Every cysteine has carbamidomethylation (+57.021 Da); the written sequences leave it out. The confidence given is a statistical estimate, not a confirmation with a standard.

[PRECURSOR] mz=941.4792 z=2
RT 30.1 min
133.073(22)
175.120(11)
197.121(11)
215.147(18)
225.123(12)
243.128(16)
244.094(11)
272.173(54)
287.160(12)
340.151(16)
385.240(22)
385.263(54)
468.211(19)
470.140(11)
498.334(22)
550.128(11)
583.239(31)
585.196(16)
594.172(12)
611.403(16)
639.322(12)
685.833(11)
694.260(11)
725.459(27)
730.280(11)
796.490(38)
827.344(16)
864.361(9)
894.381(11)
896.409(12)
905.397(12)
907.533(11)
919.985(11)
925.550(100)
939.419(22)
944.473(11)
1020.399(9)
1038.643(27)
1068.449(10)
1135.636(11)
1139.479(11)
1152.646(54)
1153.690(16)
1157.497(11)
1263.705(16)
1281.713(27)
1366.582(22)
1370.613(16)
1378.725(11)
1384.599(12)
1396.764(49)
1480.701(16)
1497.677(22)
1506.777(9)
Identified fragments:
175.12	y1
215.15	a2
225.12	b2-H2O
243.13	b2
244.09	internal DQ
272.17	y2
340.15	b3-H2O
385.26	y3
468.21	b4-H2O
498.33	y4
583.24	b5-H2O
611.40	y5
725.46	y6
730.28	b6
796.49	y7
907.53	y8-H2O
925.55	y8
939.42	b8-H2O
1038.64	y9
1068.45	b9-H2O
1135.64	y10-NH3
1139.48	b10-H2O
1152.65	y10
1157.50	b10
1263.71	y11-H2O
1281.71	y11
1366.58	b12-H2O
1378.73	y12-H2O
1384.60	b12
1396.76	y12
1480.70	b13-NH3
1497.68	b13
1506.78	y13-H2O
Best match: EIDQDENIEANLILPR
Estimated confidence: confident, 99%
Modified residues: none | Calculated monoisotopic mass: 1880.9480 Da | Precursor error: -2.2 ppm | Share of listed intensity explained: 74% | Cleavages seen: 13 of 15 | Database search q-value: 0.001 | Taxon: Opisthorchis viverrini | Observed mass: 1880.944 Da | Order not shown by the fragments: E1-I2, D3-Q4

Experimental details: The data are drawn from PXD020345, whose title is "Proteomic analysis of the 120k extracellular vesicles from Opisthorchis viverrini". Species of origin: Opisthorchis viverrini. Sample details: material: 120k extracellular vesicles from adult worm excretory/secretory products; medium: RPMI 1640 with 1% glucose; extract: intravesicular cargo proteins (sonication release); fraction: gel slice 1. Proteins were digested with trypsin. Instrument: TripleTOF 6600.